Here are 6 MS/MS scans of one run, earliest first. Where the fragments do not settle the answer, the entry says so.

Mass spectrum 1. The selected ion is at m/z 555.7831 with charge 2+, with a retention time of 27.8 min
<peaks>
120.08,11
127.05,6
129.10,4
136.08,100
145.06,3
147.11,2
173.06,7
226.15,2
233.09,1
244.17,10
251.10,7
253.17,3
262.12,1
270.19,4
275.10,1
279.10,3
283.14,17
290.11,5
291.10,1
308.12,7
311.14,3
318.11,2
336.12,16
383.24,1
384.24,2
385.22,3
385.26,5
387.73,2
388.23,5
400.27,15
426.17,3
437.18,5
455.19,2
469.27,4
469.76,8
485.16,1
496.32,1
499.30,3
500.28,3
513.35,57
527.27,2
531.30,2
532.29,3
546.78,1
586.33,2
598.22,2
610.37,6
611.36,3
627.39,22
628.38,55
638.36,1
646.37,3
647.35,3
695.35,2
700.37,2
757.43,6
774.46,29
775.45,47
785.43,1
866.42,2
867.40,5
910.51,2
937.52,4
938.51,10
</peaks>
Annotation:
y1 +K: 147.11
y2 +P: 244.17
y3 +R: 400.27
y4 +I: 513.35
y5 +N(+0.98): 628.38
y6 +F: 775.45
y6 2+: 388.23
y7 +Y: 938.51
y7 2+: 469.76
y8 2+ +D: 527.27
b2 +GD: 173.06
b3 +Y: 336.12
b5 +FN(+0.98): 598.22
b7 +IR: 867.40
y1-H2O: 129.10
y2-H2O: 226.15
y3-NH3: 383.24
y4-NH3: 496.32
b3-H2O: 318.11
a2: 145.06
a3: 308.12
prec-H2O 2+: 546.78
internal DY-CO: 251.10
internal IR: 270.19
internal DY: 279.10
internal YF-CO: 283.14
internal YF: 311.14
internal N(+0.98)IR: 385.22
internal DYF: 426.17
internal FN(+0.98)IR: 532.29
imm(F): 120.08
imm(Y): 136.08
Assignment: GDYFN(+0.98)IRPK
Confidence: 99%
Modifications: deamidation on N5
Source protein: Hypothetical lipoprotein (Fjoh_1874, A5FIR7)

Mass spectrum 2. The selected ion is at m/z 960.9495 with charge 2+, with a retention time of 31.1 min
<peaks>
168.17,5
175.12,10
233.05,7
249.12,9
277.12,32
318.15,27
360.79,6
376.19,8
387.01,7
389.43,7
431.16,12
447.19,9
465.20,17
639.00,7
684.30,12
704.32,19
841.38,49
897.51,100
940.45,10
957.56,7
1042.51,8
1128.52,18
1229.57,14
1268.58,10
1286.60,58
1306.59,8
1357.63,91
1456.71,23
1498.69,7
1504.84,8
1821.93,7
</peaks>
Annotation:
y1 +R: 175.12
y5: 704.32
y6 +H: 841.38
y7 +V: 940.45
y9 +ST: 1128.52
y10 +T: 1229.57
y11 +G: 1286.60
y12 +A: 1357.63
y13 +V: 1456.71
b4: 465.20
y11-H2O: 1268.58
b3-H2O: 318.15
b4-H2O: 447.19
internal TF: 249.12
internal FE: 277.12
internal FEV: 376.19
Assignment: STFEVAGTSTVHD(-18.01)WVM(+15.99)R
Confidence: 55%
Close rivals: STFEVAGTSTVHD(-18.01)W(+15.99)VMR (confidence 30%)
Source protein: Lipid/polyisoprenoid-binding YceI-like domain-containing protein (Fjoh_1781, A5FJ05)

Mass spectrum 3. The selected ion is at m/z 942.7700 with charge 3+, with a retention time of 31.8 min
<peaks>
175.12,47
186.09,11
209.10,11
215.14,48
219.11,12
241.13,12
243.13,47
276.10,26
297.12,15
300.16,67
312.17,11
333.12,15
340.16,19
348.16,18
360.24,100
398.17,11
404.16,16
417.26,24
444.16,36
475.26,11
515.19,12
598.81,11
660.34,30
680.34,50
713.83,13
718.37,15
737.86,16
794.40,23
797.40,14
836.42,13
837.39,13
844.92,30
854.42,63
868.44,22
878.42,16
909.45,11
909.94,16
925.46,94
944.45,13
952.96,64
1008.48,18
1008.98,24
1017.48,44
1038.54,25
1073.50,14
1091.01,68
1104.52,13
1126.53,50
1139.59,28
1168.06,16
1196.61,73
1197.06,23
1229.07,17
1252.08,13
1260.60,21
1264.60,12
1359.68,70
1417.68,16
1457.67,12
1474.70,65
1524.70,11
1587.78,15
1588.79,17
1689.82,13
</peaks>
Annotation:
y1 +R: 175.12
y3 +GK: 360.24
y4 +D: 475.26
y6 +NA: 660.34
y7 +H(+57.02): 854.42
y8 +A: 925.46
y9 +I: 1038.54
y10 +T: 1139.59
y11 +G: 1196.61
y11 2+: 598.81
y12 +Y: 1359.68
y12 2+: 680.34
y13 +D: 1474.70
y13 2+: 737.86
y14 +I: 1587.78
y14 2+: 794.40
y15 2+ +T: 844.92
y16 2+ +E: 909.45
y17 2+ +S: 952.96
y18 2+ +E: 1017.48
y19 2+ +F: 1091.01
y20 2+ +A: 1126.53
b2 +IE: 243.13
b3 +G: 300.16
y7-H2O: 836.42
y7-NH3: 837.39
y13-NH3: 1457.67
y17-NH3 2+: 944.45
y18-H2O 2+: 1008.48
y18-NH3 2+: 1008.98
a2: 215.14
internal NA: 186.09
internal AF: 219.11
internal AGM(+15.99): 276.10
internal GAGM(+15.99): 333.12
internal AFE: 348.16
y16 2+ 13C: 909.94
y14 13C: 1588.79
Assignment: IEGAGM(+15.99)AFESETIDYGTIAH(+57.02)NADGKR
Confidence: 75%

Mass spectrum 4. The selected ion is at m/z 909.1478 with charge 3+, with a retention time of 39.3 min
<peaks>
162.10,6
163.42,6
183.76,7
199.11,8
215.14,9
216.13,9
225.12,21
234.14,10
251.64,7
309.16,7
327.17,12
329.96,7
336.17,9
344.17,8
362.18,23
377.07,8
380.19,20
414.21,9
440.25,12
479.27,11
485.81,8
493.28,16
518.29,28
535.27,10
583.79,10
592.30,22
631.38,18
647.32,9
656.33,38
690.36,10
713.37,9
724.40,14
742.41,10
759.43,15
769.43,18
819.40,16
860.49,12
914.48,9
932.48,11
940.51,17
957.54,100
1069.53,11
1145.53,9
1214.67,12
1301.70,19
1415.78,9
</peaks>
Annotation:
y2 +SK: 234.14
y5 +GNL: 518.29
y6 +I: 631.38
y7 +Q: 759.43
y8 +T: 860.49
y9 +P: 957.54
y9 2+: 479.27
y12 +GSI: 1214.67
y13 +S: 1301.70
b3 +(+42.01)-VTH: 380.19
b4 +L: 493.28
b5 +Y: 656.33
b6 +L: 769.43
b7 +Y: 932.48
b8 +H: 1069.53
b8 2+: 535.27
b9 2+ +N: 592.30
y2-H2O: 216.13
y7-NH3: 742.41
y9-NH3: 940.51
b2-H2O: 225.12
b3-H2O: 362.18
b7-H2O: 914.48
b9-NH3 2+: 583.79
b10-H2O 2+: 647.32
b14-H2O 2+: 819.40
a2: 215.14
internal PT: 199.11
internal PTQ-H2O: 309.16
internal PTQ: 327.17
internal HLY: 414.21
internal IPTQ: 440.25
Assignment: (+42.01)-VTHLYLYHNQLSGSIPTQIGNLSK
Confidence: 90%
Modifications: acetylation on the N-terminus
Source protein: Two component regulator three Y domain protein (Fjoh_0602, A5FMD2)

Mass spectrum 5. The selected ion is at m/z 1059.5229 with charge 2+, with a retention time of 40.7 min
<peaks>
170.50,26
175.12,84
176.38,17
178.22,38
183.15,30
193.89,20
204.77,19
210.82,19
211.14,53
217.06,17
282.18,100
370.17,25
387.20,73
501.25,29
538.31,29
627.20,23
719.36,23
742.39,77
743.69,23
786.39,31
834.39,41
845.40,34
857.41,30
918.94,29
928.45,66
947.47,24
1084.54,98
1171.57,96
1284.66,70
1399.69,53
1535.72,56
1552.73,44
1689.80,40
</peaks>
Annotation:
y1 +R: 175.12
y3 +PD: 387.20
y4 +N: 501.25
y6 +QL: 742.39
y7 +D: 857.41
y8 +A: 928.45
y10 +GV: 1084.54
y11 +S: 1171.57
y12 +L: 1284.66
y13 +D: 1399.69
b6: 719.36
b7 +D: 834.39
b8 +L: 947.47
y3-NH3: 370.17
Assignment: (+42.01)-IAAFHHDLSGVADQLNPDR
Confidence: 70%

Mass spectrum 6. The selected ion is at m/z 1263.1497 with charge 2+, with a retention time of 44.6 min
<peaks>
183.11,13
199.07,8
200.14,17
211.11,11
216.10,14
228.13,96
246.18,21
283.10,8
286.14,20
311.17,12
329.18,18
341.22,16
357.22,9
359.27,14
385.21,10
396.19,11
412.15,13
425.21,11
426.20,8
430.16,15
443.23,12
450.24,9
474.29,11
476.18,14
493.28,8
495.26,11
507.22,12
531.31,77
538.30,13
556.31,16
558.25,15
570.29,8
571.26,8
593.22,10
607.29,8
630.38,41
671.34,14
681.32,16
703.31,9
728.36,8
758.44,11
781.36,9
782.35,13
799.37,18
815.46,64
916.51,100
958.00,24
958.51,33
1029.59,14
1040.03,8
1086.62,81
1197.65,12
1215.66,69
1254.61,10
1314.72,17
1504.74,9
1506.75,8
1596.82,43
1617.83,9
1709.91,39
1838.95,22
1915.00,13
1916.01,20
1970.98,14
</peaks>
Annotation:
y2 +VK: 246.18
y3 +I: 359.27
y4 +D: 474.29
y5 +G: 531.31
y6 +V: 630.38
y7 +Q: 758.44
y8 +G: 815.46
y9 +T: 916.51
y10 +I: 1029.59
y11 +G: 1086.62
y12 +E: 1215.66
y13 +V: 1314.72
y16 +N(-17.03)GQ: 1596.82
y17 +L: 1709.91
y18 +E: 1838.95
b2 +LN: 228.13
b3 +L: 341.22
b5 +NT: 556.31
y12-H2O: 1197.65
b2-NH3: 211.11
b5-H2O: 538.30
b7-NH3: 799.37
a2: 200.14
internal NT: 216.10
internal N(-17.03)GQ: 283.10
internal VEG: 286.14
internal LNT-H2O: 311.17
internal LNT: 329.18
internal VGDI: 385.21
internal LN(-17.03)GQ: 396.19
internal NLNT: 443.23
internal NTME: 476.18
Assignment: LNLNTMELN(-17.03)GQVEGITGQVGDIVK
Confidence: 60%
Close rivals: LNLNTMELNGQ(-17.03)VEGITGQVGDIVK (confidence 15%)

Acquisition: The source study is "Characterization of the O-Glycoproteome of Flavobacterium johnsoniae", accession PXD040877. The specimen is from Flavobacterium johnsoniae UW101. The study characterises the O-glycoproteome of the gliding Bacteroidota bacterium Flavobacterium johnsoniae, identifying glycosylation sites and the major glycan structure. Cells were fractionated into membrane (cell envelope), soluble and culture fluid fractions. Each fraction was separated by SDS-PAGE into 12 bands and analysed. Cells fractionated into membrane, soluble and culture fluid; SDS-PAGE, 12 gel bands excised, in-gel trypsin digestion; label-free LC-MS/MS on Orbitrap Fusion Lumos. Sample conditions: strain: UW101; extract: SDS-PAGE gel bands, trypsin digest. Peptides were produced with trypsin as the protease. Measurements were performed with Orbitrap Fusion Lumos as the instrument.